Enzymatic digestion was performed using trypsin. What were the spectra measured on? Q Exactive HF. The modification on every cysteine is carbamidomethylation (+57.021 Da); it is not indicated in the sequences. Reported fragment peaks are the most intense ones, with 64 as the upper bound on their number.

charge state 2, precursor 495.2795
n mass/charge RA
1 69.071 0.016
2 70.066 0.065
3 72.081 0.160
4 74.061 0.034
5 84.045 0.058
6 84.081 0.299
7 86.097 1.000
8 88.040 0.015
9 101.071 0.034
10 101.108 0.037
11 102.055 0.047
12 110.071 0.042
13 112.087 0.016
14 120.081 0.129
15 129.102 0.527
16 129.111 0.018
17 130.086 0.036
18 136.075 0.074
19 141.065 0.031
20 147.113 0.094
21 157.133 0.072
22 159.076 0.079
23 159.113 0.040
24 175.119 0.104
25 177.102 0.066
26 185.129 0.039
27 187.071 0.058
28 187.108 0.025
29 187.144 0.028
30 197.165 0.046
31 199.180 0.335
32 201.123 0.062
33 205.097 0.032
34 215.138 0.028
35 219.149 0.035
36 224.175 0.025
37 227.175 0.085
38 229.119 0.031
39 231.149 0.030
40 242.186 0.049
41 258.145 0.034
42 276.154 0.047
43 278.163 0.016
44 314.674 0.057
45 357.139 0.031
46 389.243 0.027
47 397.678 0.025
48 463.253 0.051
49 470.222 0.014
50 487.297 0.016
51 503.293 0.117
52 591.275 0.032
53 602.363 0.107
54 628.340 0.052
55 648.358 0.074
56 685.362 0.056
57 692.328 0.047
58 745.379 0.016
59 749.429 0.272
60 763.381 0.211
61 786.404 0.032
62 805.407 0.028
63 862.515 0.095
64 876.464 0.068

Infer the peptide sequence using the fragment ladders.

The 2+ precursor ion, m/z 495.2795, has neutral mass 988.544 Da.

y ladder (C-terminus first), start = water + proton (19.018):
y1 147.113: +128.095 = K
y2 276.154: +129.041 = E
y3 389.243: +113.089 = L/I
y ion 648.358: +259.115 = perhaps C(+57.02) + V, or M + Q (order unknown)
y ion 763.381: +115.023 = D
y ion 876.464: +113.083 = L/I
Spacing between the final y ion and MH+: 113.09 = L/I

So far the sequence reads LLD[259.115 Da]LEK, with masses in place of the unread parts. Any L could be I.

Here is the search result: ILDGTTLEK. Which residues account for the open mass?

259.115: GTT, 259.117 by calculation
Total: 988.544 Da calculated, 988.544 Da from the precursor.

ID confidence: near certain, 99%
Fragment matches: immonium T at 74.061, immonium E-H2O at 84.045, immonium K-NH3 at 84.081, immonium L/I at 86.097, immonium D at 88.040, immonium K at 101.108, immonium E at 102.055, y1-H2O at 129.102, y1-NH3 at 130.086, y1 at 147.113, a2 at 199.180, b2 at 227.175, y2-H2O at 258.145, y2 at 276.154, y3 at 389.243, y6 at 648.358, y7-H2O at 745.379, y7 at 763.381, y8 at 876.464
Likely also present: KLFVGGLTR, charge 2, m/z 495.81; its peaks: y1 at 175.119, b2 at 242.186, y5 at 503.293, b6 at 602.363, y7 at 749.429, y8 at 862.515